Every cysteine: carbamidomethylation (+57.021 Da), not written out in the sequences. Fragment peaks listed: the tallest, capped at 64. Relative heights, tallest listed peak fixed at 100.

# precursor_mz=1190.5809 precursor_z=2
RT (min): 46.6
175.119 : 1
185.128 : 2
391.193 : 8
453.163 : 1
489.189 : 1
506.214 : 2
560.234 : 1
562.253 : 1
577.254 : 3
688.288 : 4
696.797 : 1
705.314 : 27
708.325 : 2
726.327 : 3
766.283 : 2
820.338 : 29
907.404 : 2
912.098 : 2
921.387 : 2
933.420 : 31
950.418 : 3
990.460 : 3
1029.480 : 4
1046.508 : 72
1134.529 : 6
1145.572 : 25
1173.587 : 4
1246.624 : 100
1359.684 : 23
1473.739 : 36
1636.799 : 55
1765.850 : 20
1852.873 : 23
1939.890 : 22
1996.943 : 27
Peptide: AIAQGSSEYNITVLIDQADSER, high, 99%
Elemental formula: C100H162N28O39 | Calculated monoisotopic mass: 2379.1554 Da | Error: -3.4 ppm | Matched intensity: 96% | Protein match: ACT domain-containing protein (PPAR00522_LOCUS12570, A0A7S0V0Y4)
Peak assignments:
* 175.119 = y1
* 185.128 = b2
* 391.193 = y3
* 489.189 = y4-NH3
* 506.214 = y4
* 560.234 = y5-NH3
* 577.254 = y5
* 688.288 = y6-NH3
* 705.314 = y6
* 726.327 = b8-H2O
* 820.338 = y7
* 907.404 = b9
* 933.420 = y8
* 990.460 = y18-NH3²⁺
* 1029.480 = y9-NH3
* 1046.508 = y9
* 1134.529 = b11
* 1145.572 = y10
* 1246.624 = y11
* 1359.684 = y12
* 1473.739 = y13
* 1636.799 = y14
* 1765.850 = y15
* 1852.873 = y16
* 1939.890 = y17
* 1996.943 = y18

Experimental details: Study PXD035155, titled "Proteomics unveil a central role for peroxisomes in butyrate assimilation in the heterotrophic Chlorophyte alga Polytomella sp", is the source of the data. The analysed material came from Polytomella sp. SAG 198.80. Sample conditions: strain: SAG 198.80; material: cells; medium: HBP medium with butyrate (1 gC/L); time: exponential growth phase. The proteins were cleaved with trypsin. Spectrometer: Q Exactive HF.